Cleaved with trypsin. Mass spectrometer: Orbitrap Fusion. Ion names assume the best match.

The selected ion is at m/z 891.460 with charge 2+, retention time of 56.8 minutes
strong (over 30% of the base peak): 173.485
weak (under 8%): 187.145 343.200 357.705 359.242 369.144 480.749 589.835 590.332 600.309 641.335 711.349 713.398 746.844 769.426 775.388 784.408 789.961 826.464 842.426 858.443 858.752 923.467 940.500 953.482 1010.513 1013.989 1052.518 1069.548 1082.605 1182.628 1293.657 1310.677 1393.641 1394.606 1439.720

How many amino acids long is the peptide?
16 amino acid residues.

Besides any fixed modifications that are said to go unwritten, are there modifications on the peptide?
None.

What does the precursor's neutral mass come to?
1780.905 Da [(m/z − 1.00728) × 2].

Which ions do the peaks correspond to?
359.242 is y3 +LAR | 769.426 is y7 | 826.464 is y8 +G | 940.500 is y9 +N | 1069.548 is y10 +E | 1182.628 is y11 +L | 1310.677 is y12 +Q | 1439.720 is y13 +E | 784.408 is y14^2+ +Q | 343.200 is b3 +TLQ | 600.309 is b5 +EQ | 713.398 is b6 +L | 842.426 is b7 +E | 923.467 is y9-NH3 | 1052.518 is y10-NH3 | 1293.657 is y12-NH3 | 711.349 is y13-H2O^2+ | 775.388 is y14-H2O^2+ | 187.145 is a2

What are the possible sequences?
  TLQEQLENGPNAQLAR - firm, 99%